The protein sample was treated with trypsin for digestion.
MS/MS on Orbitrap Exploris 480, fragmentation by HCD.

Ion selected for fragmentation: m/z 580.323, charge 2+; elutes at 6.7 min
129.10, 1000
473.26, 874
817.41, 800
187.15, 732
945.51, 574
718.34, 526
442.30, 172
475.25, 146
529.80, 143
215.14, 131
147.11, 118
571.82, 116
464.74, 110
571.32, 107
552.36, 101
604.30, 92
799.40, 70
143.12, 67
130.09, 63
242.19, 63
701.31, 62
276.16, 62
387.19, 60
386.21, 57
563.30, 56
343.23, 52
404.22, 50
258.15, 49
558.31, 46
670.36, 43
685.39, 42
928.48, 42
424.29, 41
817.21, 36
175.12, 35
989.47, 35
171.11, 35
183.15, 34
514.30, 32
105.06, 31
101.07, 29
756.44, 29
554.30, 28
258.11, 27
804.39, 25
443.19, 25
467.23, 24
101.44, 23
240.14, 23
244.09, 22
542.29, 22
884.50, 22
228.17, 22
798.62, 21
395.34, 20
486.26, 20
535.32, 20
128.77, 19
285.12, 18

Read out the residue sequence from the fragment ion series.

A precursor at m/z 580.323 with charge 2+ means a neutral mass of 1158.631 Da.

y ions, from the C-terminus, starting at water plus a proton (19.018):
y1 147.11: +128.09 = K
y2 276.16: +129.05 = E
y3 404.22: +128.06 = Q
y4 475.25: +71.03 = A
y5 604.30: +129.05 = E
y6 718.34: +114.04 = N
y7 817.41: +99.07 = V
y8 945.51: +128.10 = K
From the end of the y ladder to the whole peptide (MH+): 214.13 = a mass that would fit L/I + T

Start at 1.007 (a proton) and follow the b series from the N-terminus:
b2 215.14: +214.13 = a mass that would fit L/I + T
b3 343.23: +128.09 = K
b4 442.30: +99.07 = V
b6 685.39: +243.09 = a mass that would fit D + Q, or E + N, or G + W
b7 756.44: +71.05 = A
Last b ion to MH+ minus water: 385.19 = a stretch that the mass alone does not identify

The steps fix [214.13]KVNEAQEK, where a mass stands for residues that they leave open.

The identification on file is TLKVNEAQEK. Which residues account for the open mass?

Gap 214.13 -> TL (214.132)
The whole peptide comes to 1158.624 Da, against 1158.631 measured.

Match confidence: confident
Fragment annotation: 101.07 is Imm-Q; 129.10 is y1-H2O; 130.09 is y1-NH3; 147.11 is y1; 187.15 is a2; 215.14 is b2; 242.19 is int LK; 244.09 is int NE; 258.15 is y2-H2O; 276.16 is y2; 343.23 is b3; 386.21 is y3-H2O; 387.19 is y3-NH3; 404.22 is y3; 424.29 is b4-H2O; 442.30 is b4; 443.19 is int NEAQ; 464.74 is y8-NH3²⁺; 473.26 is y8²⁺; 475.25 is y4; 529.80 is y9²⁺; 571.32 is precursor-H2O²⁺; 571.82 is precursor-H2O²⁺+i; 604.30 is y5; 685.39 is b6; 701.31 is y6-NH3; 718.34 is y6; 756.44 is b7; 799.40 is y7-H2O; 817.41 is y7; 928.48 is y8-NH3; 945.51 is y8